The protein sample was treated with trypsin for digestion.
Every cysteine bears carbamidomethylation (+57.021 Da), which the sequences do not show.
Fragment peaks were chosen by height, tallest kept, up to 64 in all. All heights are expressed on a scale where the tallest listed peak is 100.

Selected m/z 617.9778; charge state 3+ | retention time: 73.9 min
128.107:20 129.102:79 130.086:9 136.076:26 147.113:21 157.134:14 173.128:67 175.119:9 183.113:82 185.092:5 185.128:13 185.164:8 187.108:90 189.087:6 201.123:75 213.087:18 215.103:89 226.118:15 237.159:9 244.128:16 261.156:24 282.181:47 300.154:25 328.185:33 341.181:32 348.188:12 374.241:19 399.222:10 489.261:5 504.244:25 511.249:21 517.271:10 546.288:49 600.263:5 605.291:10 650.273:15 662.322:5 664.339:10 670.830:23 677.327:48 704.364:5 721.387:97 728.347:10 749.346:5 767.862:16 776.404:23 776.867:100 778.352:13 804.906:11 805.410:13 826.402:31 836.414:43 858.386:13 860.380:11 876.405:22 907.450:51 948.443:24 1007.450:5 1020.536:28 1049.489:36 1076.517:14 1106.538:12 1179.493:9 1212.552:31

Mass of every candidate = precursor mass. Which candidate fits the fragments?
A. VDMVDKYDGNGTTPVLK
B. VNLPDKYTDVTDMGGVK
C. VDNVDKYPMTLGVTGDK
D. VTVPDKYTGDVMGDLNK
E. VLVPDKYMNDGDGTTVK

VTVPDKYTGDVMGDLNK, labeled D.

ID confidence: confident
Marked peaks: 129.102: y1-H2O, 130.086: y1-NH3, 136.076: Imm-Y, 147.113: y1, 173.128: a2, 183.113: b2-H2O, 185.092: internal-PD-CO, 187.108: internal-DV-CO, 201.123: b2, 213.087: internal-PD, 215.103: internal-DV, 244.128: y2-NH3, 261.156: y2, 282.181: b3-H2O, 341.181: internal-PDK, 374.241: y3, 489.261: y4, 504.244: internal-PDKY, 546.288: y5, 605.291: internal-PDKYT, 662.322: y12-NH3²⁺, 670.830: y12²⁺, 677.327: y6, 728.347: y13²⁺, 767.862: y14-H2O²⁺, 776.404: y7, 776.867: y14²⁺, 826.402: y15²⁺, 948.443: y9, 1049.489: y10, 1076.517: b10, 1212.552: y11